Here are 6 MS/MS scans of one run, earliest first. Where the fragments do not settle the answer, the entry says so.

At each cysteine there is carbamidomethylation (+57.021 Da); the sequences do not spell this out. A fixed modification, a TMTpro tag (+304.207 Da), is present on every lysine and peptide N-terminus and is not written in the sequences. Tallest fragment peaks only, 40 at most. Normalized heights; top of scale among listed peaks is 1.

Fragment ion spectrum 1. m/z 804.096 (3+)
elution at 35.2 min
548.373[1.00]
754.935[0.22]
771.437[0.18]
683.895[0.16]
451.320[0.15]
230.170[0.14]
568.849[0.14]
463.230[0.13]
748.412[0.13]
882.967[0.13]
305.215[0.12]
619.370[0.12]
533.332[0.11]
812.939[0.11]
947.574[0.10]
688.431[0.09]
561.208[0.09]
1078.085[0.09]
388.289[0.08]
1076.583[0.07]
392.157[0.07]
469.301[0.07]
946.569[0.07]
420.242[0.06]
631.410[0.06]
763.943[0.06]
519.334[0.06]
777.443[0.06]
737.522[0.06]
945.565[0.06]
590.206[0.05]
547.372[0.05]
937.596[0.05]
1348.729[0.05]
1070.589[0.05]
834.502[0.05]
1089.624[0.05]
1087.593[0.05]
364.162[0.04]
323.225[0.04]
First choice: KAEGAATEEEGT[+79.9663]PK
Confidence: 0.99
Backbone bonds with an ion: 10 of 13; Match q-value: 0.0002; Protein's organism: Homo sapiens; Residues the ladder does not order: A2-E3, G4-A5, G11-T12
Peak assignments: 305.215 -> tag ion, 451.320 -> y_1, 469.301 -> b_3(2+), 533.332 -> b_5(2+), 548.373 -> y_2, 568.849 -> b_6(2+), 619.370 -> b_7(2+), 631.410 -> y_3-H3PO4, 683.895 -> b_8(2+), 688.431 -> y_4-H3PO4, 737.522 -> b_1, 748.412 -> b_9(2+), 771.437 -> prec-H3PO4(3+), 812.939 -> b_10(2+), 882.967 -> b_12-H3PO4(2+), 937.596 -> b_3

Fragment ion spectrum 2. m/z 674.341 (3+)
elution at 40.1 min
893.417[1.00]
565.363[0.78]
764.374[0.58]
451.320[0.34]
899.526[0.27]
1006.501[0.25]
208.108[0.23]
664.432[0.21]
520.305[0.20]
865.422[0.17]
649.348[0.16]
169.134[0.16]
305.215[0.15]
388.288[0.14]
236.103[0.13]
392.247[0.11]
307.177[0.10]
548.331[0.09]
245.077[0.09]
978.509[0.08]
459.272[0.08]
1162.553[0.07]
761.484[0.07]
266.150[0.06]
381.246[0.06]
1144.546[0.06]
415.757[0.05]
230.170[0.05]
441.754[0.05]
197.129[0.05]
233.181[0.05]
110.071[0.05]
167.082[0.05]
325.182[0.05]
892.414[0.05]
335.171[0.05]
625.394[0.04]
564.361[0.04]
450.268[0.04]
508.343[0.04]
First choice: SQEDEISS[+79.9663]PVNK
Confidence: 0.95
Backbone bonds with an ion: 10 of 11; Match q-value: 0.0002; Protein's organism: Homo sapiens; Residues the ladder does not order: S7-S8
Peak assignments: 169.134 -> int(PV-CO), 197.129 -> int(PV), 245.077 -> int(ED), 305.215 -> tag ion, 381.246 -> y_4(2+), 392.247 -> b_1, 415.757 -> y_5-H3PO4(2+), 451.320 -> y_1, 459.272 -> y_6-H3PO4(2+), 520.305 -> b_2, 548.331 -> y_2-NH3, 565.363 -> y_2, 649.348 -> b_3, 664.432 -> y_3, 761.484 -> y_4, 764.374 -> b_4, 865.422 -> a_5, 893.417 -> b_5, 978.509 -> a_6, 1006.501 -> b_6, 1162.553 -> b_8-H3PO4

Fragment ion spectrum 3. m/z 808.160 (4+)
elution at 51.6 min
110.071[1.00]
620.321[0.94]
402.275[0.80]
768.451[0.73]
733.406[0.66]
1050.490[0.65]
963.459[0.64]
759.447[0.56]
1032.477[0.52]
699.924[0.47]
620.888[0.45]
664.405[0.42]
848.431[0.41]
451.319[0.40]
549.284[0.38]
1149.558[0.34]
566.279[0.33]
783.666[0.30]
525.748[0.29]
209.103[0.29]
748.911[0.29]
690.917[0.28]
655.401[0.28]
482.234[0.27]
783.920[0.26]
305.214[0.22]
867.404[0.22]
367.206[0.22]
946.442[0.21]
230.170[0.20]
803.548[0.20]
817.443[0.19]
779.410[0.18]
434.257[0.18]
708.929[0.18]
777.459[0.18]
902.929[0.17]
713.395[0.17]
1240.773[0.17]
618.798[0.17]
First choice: EDALDDSVSSSSVHASPLASS[+79.9663]PVRK
Confidence: 0.80
Also possible: EDALDDSVSSSSVHASPLAS[+79.9663]SPVRK, 0.20
Peak assignments, taking the likeliest candidate: 110.071 -> Imm-H, 209.103 -> int(HA), 305.214 -> tag ion, 402.275 -> y_4(2+), 434.257 -> b_1, 451.319 -> y_1, 549.284 -> b_2, 620.321 -> b_3, 620.888 -> y_9-H3PO4(2+), 664.405 -> y_10-H3PO4(2+), 699.924 -> y_11-H3PO4(2+), 713.395 -> y_10(2+), 733.406 -> b_4, 748.911 -> y_11(2+), 768.451 -> y_12-H3PO4(2+), 783.666 -> prec-H3PO4(4+), 783.920 -> prec-H3PO4(4+) M+1, 803.548 -> y_4, 817.443 -> y_12(2+), 848.431 -> b_5, 867.404 -> b_14(2+), 902.929 -> b_15(2+), 946.442 -> b_16(2+), 963.459 -> b_6, 1032.477 -> b_7-H2O, 1050.490 -> b_7, 1149.558 -> b_8, 1240.773 -> y_9-H3PO4

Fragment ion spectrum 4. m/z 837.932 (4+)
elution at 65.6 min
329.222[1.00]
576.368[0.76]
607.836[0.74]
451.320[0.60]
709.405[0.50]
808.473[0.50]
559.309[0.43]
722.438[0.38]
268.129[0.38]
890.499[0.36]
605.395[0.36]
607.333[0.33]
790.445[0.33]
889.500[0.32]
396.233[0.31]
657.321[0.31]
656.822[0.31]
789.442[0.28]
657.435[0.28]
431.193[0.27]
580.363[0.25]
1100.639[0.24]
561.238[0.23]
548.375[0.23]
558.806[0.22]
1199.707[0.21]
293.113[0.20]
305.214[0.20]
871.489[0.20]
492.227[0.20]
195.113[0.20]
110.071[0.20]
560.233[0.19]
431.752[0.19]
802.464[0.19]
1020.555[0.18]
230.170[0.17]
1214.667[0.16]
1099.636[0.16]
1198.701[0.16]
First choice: RIT[+79.9663]PLSLQTQGSS[+79.9663]HETLNIVEEK
Confidence: 0.25
Also possible: RIT[+79.9663]PLS[+79.9663]LQTQGSSHETLNIVEEK, 0.20; RIT[+79.9663]PLSLQTQGS[+79.9663]SHETLNIVEEK, 0.20; RIT[+79.9663]PLSLQTQGSSHET[+79.9663]LNIVEEK, 0.15; none of these, 0.20
Peak assignments, taking the likeliest candidate: 110.071 -> Imm-H, 305.214 -> tag ion, 329.222 -> b_3-H3PO4(2+), 451.320 -> y_1, 580.363 -> y_2, 657.435 -> b_3-H3PO4, 709.405 -> y_3, 808.473 -> y_4

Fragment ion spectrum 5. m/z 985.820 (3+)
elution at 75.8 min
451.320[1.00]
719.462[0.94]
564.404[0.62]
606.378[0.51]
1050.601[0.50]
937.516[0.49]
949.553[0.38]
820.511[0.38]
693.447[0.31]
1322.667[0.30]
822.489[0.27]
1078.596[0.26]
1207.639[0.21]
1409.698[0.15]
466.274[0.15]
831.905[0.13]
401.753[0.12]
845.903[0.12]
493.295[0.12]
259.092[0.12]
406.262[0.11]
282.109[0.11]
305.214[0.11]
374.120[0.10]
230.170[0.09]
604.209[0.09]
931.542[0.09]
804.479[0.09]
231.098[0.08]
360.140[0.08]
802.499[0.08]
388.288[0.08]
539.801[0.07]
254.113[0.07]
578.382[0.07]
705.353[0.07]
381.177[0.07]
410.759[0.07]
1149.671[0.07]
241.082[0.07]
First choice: TSLITEEEDSTS[+79.9663]EVLDEELK
Confidence: 0.75
Also possible: TSLITEEEDST[+79.9663]SEVLDEELK, 0.25
Protein's organism: Homo sapiens
Peak assignments, taking the likeliest candidate: 231.098 -> int(TE), 241.082 -> int(EE-H2O), 259.092 -> int(EE), 305.214 -> tag ion, 360.140 -> int(TEE), 374.120 -> int(EED), 406.262 -> b_1, 451.320 -> y_1, 493.295 -> b_2, 564.404 -> y_2, 578.382 -> a_3, 606.378 -> b_3, 693.447 -> y_3, 719.462 -> b_4, 802.499 -> b_5-H2O, 804.479 -> y_4-H2O, 820.511 -> b_5, 822.489 -> y_4, 931.542 -> b_6-H2O, 937.516 -> y_5, 949.553 -> b_6, 1050.601 -> y_6, 1078.596 -> b_7, 1149.671 -> y_7, 1207.639 -> b_8, 1322.667 -> b_9, 1409.698 -> b_10

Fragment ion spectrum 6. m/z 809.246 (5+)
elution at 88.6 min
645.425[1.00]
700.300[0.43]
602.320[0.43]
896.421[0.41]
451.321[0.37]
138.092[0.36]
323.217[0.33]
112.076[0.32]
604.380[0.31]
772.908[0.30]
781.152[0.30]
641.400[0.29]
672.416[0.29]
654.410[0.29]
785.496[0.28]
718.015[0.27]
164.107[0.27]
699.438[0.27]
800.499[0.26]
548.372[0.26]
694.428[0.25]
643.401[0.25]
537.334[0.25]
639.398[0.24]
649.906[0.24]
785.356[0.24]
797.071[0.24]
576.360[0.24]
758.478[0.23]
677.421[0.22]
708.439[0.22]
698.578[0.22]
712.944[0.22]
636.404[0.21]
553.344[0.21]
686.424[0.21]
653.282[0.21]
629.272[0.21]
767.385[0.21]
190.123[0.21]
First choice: NS[+79.9663]NPVIAELSQAINSGTLLSKPS[+79.9663]PPLPPK
Confidence: 0.35
Also possible: NS[+79.9663]NPVIAELS[+79.9663]QAINSGTLLSKPSPPLPPK, 0.10; NS[+79.9663]NPVIAELSQAINS[+79.9663]GTLLSKPSPPLPPK, 0.10; NS[+79.9663]NPVIAELSQAINSGTLLS[+79.9663]KPSPPLPPK, 0.05; none of these, 0.40
Peak assignments, taking the likeliest candidate: 323.217 -> y_3(2+), 451.321 -> y_1, 548.372 -> y_2, 602.320 -> b_3-H3PO4, 645.425 -> y_3, 700.300 -> b_3, 896.421 -> b_5

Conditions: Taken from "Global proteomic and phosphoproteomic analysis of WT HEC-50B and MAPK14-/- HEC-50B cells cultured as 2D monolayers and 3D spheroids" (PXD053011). Organism(s): Homo sapiens. Sample conditions: strain: HEC-50B; material: cells; time: 12 days culture; extract: phosphopeptides (Fe-NTA enrichment); mixed conditions: wild type and MAPK14 knockout, 2D monolayer and 3D spheroid; fraction: 4. The digestion used trypsin. Recorded with HCD fragmentation (instrument: Orbitrap Exploris 480).